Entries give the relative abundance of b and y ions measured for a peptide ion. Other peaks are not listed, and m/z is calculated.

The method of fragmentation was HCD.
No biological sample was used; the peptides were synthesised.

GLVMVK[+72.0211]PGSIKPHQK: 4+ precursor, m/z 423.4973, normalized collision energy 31
> MZ 147.113, i 16.2, ann y1
> MZ 171.113, i 29.9, ann b2
> MZ 255.145, i 0.9, ann y4^2
> MZ 270.181, i 29.9, ann b3
> MZ 275.171, i 5.9, ann y2
> MZ 279.836, i 0.1, ann y7^3
> MZ 319.193, i 1.2, ann y5^2
> MZ 331.194, i 11.5, ann y9^3
> MZ 350.707, i 0.9, ann b6^2
> MZ 397.900, i 2.9, ann y10^3
> MZ 399.233, i 0.2, ann b7^2
> MZ 401.222, i 16.2, ann b4
> MZ 412.230, i 4.6, ann y3
> MZ 419.251, i 4.6, ann y7^2
> MZ 430.922, i 12.3, ann y11^3
> MZ 447.761, i 11.8, ann y8^2
> MZ 474.603, i 10.8, ann y12^3
> MZ 496.288, i 100.0, ann y9^2
> MZ 500.290, i 9.8, ann b5
> MZ 507.625, i 3.3, ann y13^3
> MZ 509.283, i 21.3, ann y4
> MZ 596.346, i 20.6, ann y10^2
> MZ 637.378, i 7.0, ann y5
> MZ 640.376, i 0.2, ann b12^2
> MZ 645.880, i 14.9, ann y11^2
> MZ 700.406, i 0.4, ann b6
> MZ 711.400, i 5.3, ann y12^2
> MZ 837.494, i 2.5, ann y7
> MZ 894.516, i 7.0, ann y8
> MZ 991.568, i 23.0, ann y9

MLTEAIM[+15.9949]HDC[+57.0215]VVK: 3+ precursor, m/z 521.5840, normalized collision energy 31
> MZ 147.113, i 100.0, ann y1
> MZ 173.128, i 27.0, ann y3^2
> MZ 245.132, i 46.0, ann b2
> MZ 246.181, i 48.2, ann y2
> MZ 310.657, i 1.3, ann y5^2
> MZ 659.343, i 7.2, ann b6
> MZ 659.810, i 2.2, ann y11^2

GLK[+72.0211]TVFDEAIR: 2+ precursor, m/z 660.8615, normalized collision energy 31
> MZ 171.113, i 21.1, ann b2
> MZ 175.119, i 21.9, ann y1
> MZ 288.203, i 5.0, ann y2
> MZ 359.240, i 12.7, ann y3
> MZ 371.229, i 50.0, ann b3
> MZ 375.693, i 0.2, ann y6^2
> MZ 472.277, i 10.3, ann b4
> MZ 488.283, i 30.2, ann y4
> MZ 571.345, i 2.3, ann b5
> MZ 575.809, i 9.1, ann y9^2
> MZ 603.310, i 21.2, ann y5
> MZ 632.351, i 0.4, ann y10^2
> MZ 718.413, i 0.2, ann b6
> MZ 750.378, i 70.2, ann y6
> MZ 833.440, i 0.5, ann b7
> MZ 849.446, i 55.4, ann y7
> MZ 950.494, i 100.0, ann y8
> MZ 962.483, i 0.1, ann b8
> MZ 1033.520, i 0.1, ann b9
> MZ 1150.610, i 16.7, ann y9
> MZ 1263.694, i 0.1, ann y10

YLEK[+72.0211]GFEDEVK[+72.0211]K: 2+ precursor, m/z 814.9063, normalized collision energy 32
> MZ 147.113, i 41.7, ann y1
> MZ 277.155, i 83.8, ann b2
> MZ 347.229, i 77.2, ann y2
> MZ 406.197, i 31.0, ann b3
> MZ 410.208, i 0.7, ann y6^2
> MZ 446.297, i 24.8, ann y3
> MZ 470.227, i 3.2, ann b7^2
> MZ 575.340, i 10.8, ann y4
> MZ 606.313, i 8.1, ann b4
> MZ 612.311, i 10.9, ann y9^2
> MZ 663.335, i 1.7, ann b5
> MZ 690.367, i 16.0, ann y5
> MZ 819.409, i 29.2, ann y6
> MZ 939.446, i 4.4, ann b7
> MZ 966.478, i 31.9, ann y7
> MZ 1023.499, i 100.0, ann y8
> MZ 1054.473, i 6.4, ann b8
> MZ 1223.615, i 34.9, ann y9
> MZ 1282.584, i 3.2, ann b10
> MZ 1352.658, i 36.2, ann y10

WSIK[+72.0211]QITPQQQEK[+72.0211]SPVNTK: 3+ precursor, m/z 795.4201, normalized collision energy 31
> MZ 147.113, i 85.2, ann y1
> MZ 248.160, i 26.6, ann y2
> MZ 274.119, i 22.6, ann b2
> MZ 362.203, i 60.1, ann y3
> MZ 423.240, i 5.5, ann y7^2
> MZ 461.272, i 11.3, ann y4
> MZ 487.761, i 4.3, ann y8^2
> MZ 551.791, i 21.2, ann y9^2
> MZ 558.325, i 100.0, ann y5
> MZ 587.319, i 17.9, ann b4
> MZ 645.357, i 50.2, ann y6
> MZ 715.377, i 13.9, ann b5
> MZ 728.376, i 47.2, ann y12^2
> MZ 778.899, i 31.9, ann y13^2
> MZ 828.461, i 12.3, ann b6
> MZ 845.473, i 27.4, ann y7
> MZ 899.471, i 2.9, ann y15^2
> MZ 913.968, i 8.3, ann b14^2
> MZ 929.509, i 13.5, ann b7
> MZ 974.515, i 51.8, ann y8
> MZ 1102.574, i 25.0, ann y9
> MZ 1119.574, i 3.4, ann b18^2
> MZ 1230.632, i 8.8, ann y10
> MZ 1358.691, i 3.2, ann y11
> MZ 1455.744, i 11.5, ann y12

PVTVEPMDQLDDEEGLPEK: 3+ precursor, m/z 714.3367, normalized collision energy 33
> MZ 147.113, i 19.1, ann y1
> MZ 197.128, i 12.3, ann b2
> MZ 276.155, i 9.1, ann y2
> MZ 298.176, i 15.7, ann b3
> MZ 373.208, i 100.0, ann y3
> MZ 397.245, i 12.2, ann b4
> MZ 486.292, i 4.1, ann y4
> MZ 526.287, i 53.0, ann b5
> MZ 543.314, i 13.1, ann y5
> MZ 623.340, i 5.8, ann b6
> MZ 672.356, i 11.3, ann y6
> MZ 754.380, i 9.6, ann b7
> MZ 801.399, i 10.0, ann y7
> MZ 869.407, i 7.3, ann b8
> MZ 916.426, i 17.2, ann y8
> MZ 997.466, i 12.9, ann b9
> MZ 1031.453, i 38.6, ann y9
> MZ 1144.537, i 12.9, ann y10

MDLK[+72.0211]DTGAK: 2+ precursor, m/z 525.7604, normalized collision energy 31
> MZ 147.113, i 22.0, ann y1
> MZ 218.150, i 10.7, ann y2
> MZ 247.075, i 84.9, ann b2
> MZ 275.171, i 19.8, ann y3
> MZ 346.185, i 4.2, ann y6^2
> MZ 360.159, i 9.2, ann b3
> MZ 376.219, i 63.1, ann y4
> MZ 402.727, i 30.0, ann y7^2
> MZ 452.708, i 0.3, ann b8^2
> MZ 460.240, i 3.1, ann y8^2
> MZ 491.246, i 68.7, ann y5
> MZ 560.275, i 3.9, ann b4
> MZ 675.302, i 1.2, ann b5
> MZ 691.362, i 94.4, ann y6
> MZ 776.349, i 0.2, ann b6
> MZ 804.446, i 79.5, ann y7
> MZ 919.473, i 100.0, ann y8